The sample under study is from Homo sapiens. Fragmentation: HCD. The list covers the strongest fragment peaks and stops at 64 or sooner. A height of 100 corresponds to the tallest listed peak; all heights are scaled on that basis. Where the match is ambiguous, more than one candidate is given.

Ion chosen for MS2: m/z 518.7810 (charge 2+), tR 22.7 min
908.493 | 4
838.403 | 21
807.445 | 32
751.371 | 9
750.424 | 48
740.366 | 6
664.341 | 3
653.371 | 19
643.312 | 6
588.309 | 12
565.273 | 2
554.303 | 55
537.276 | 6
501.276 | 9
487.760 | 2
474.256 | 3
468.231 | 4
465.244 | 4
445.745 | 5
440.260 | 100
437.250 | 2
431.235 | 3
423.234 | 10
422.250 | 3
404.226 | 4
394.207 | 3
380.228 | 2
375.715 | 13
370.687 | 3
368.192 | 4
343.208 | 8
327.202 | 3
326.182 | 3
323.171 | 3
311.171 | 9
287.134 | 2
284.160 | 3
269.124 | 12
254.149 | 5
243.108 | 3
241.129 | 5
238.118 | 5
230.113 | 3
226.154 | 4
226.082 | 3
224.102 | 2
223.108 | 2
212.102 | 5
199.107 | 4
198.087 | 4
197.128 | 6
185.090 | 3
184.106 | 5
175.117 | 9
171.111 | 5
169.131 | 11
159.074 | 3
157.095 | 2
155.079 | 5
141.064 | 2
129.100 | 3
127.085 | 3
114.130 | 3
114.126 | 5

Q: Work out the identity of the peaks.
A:
175.117 → y1
343.208 → y3
440.260 → y4
554.303 → y5
653.371 → y6
750.424 → y7
375.715 → y7²⁺
807.445 → y8
404.226 → y8²⁺
908.493 → y9
230.113 → b3
287.134 → b4
326.182 → y3-NH3
422.250 → y4-H2O
423.234 → y4-NH3
537.276 → y5-NH3
445.745 → y9-H2O²⁺
474.256 → y10-H2O²⁺
212.102 → b3-H2O
269.124 → b4-H2O
465.244 → b6-H2O
127.085 → int. GP-CO
141.064 → int. GT-H2O
155.079 → int. GP
159.074 → int. GT
169.131 → int. PV-CO
197.128 → int. PV
254.149 → int. GPV
311.171 → int. PVN
368.192 → int. GPVN

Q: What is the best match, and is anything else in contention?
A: AGTGPVNPPAR
Confidence: 99%

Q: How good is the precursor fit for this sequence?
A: Calculated m/z: 518.7803; error: +1.3 ppm.

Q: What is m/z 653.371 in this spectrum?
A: Ion y6 is the peak at m/z 653.371: the last 6 residues (VNPPAR), charge 1+.

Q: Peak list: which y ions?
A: y1, y3, y4, y5, y6, y7, y8 and y9.